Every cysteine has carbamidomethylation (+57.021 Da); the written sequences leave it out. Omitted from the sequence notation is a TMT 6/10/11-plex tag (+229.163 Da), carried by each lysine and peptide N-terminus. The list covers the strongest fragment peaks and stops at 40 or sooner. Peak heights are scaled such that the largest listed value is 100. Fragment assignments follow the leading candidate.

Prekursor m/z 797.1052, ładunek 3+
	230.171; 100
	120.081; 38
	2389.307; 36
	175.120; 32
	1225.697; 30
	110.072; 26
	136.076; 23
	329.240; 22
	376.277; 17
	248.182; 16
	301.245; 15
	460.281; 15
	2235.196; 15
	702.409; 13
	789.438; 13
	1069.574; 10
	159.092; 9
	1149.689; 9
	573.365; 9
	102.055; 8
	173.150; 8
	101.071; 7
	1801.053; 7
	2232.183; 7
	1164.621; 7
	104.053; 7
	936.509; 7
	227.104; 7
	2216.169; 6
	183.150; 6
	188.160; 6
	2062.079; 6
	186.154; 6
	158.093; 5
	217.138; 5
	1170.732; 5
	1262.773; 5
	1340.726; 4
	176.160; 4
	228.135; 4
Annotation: imm Q = 101.071 | imm E = 102.055 | imm M = 104.053 | imm F = 120.081 | y1-NH3+ = 158.093 | y1+ = 175.120 | cleaved tag = 230.171 | a1+ = 301.245 | b1+ = 329.240 | b2+ = 460.281 | b3+ = 573.365 | b4+ = 702.409 | b5+ = 789.438 | b6+ = 936.509 | b8+ = 1164.621 | y8+ = 1225.697 | y9+ = 1340.726 | p+ = 2389.307
Peptide call: VMLESFIDTQKFSVMR
Confidence in the match: 0.99
Mods: only the fixed ones
Monoisotopic mass: 2388.2951 Da
Precursor error: -0.6 ppm
Intensity explained: 64%
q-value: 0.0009
Protein: DNA replication licensing factor MCM2 (MCM2, P49736)
Taxon: Homo sapiens

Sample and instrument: organism=Homo sapiens. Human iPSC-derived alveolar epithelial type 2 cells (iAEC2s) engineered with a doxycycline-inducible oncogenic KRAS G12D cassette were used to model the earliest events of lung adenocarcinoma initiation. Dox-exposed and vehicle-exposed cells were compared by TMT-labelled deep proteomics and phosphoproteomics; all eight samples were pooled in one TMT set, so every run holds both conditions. Sample conditions: strain: iPSC line with NKX2-1 GFP and SFTPC tdTomato reporters; material: iPSC-derived alveolar epithelial type 2 cells; genotype: doxycycline-inducible KRAS G12D in AAVS1; extract: whole proteome; tmt mix: doxycycline vs vehicle. Digestion was done with trypsin. Analysis was carried out on Q Exactive HF-X. Fragment m/z values are singly charged equivalents where a charge could be assigned, and as recorded otherwise.